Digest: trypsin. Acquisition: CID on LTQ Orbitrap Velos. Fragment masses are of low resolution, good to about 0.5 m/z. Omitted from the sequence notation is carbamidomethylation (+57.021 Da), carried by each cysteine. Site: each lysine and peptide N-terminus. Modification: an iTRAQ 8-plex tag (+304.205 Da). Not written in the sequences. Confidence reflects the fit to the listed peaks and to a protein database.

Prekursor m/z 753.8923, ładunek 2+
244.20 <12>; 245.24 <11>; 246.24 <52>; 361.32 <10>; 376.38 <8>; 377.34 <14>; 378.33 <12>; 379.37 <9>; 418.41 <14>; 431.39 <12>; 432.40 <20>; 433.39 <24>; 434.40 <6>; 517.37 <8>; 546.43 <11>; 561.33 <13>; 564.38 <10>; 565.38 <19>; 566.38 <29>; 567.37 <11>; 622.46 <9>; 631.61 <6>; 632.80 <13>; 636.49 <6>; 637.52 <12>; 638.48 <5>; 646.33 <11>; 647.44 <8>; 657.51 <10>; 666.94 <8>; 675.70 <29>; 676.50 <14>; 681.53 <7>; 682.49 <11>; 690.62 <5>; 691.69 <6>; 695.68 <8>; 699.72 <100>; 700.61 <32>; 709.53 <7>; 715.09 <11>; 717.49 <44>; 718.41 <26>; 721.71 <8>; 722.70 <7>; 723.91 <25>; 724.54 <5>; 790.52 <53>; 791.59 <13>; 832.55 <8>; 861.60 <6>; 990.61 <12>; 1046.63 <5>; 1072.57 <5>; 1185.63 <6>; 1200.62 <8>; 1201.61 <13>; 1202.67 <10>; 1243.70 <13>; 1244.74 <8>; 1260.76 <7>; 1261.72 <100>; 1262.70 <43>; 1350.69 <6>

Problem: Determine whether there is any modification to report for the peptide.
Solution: No, none to report.

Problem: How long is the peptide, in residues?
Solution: 10 amino acid residues.

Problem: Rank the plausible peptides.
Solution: LQEDAERDAR
Conf.: confident, 99%
Not ruled out: nothing close

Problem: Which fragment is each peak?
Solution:
- 246.24: y2
- 361.32: y3
- 517.37: y4
- 646.33: y5
- 717.49: y6
- 832.55: y7
- 418.41: b1
- 546.43: b2
- 790.52: b4
- 861.60: b5
- 990.61: b6
- 1261.72: b8
- 631.61: b8++
- 666.94: b9++
- 1072.57: y9-NH3
- 657.51: b3-H2O
- 1243.70: b8-H2O
- 718.41: y6 isotope
- 791.59: b4 isotope
- 1262.70: b8 isotope

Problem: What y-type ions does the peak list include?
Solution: y2, y3, y4, y5, y6 and y7.

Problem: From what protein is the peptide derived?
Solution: Guanine nucleotide-binding protein G(t) subunit alpha-3 (Gnat3, P29348, Rattus norvegicus), residues 23 to 32.

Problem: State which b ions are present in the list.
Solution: b1, b2, b4, b5, b6, b8 and b9.

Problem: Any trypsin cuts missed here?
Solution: 1; cleavage was missed after R7.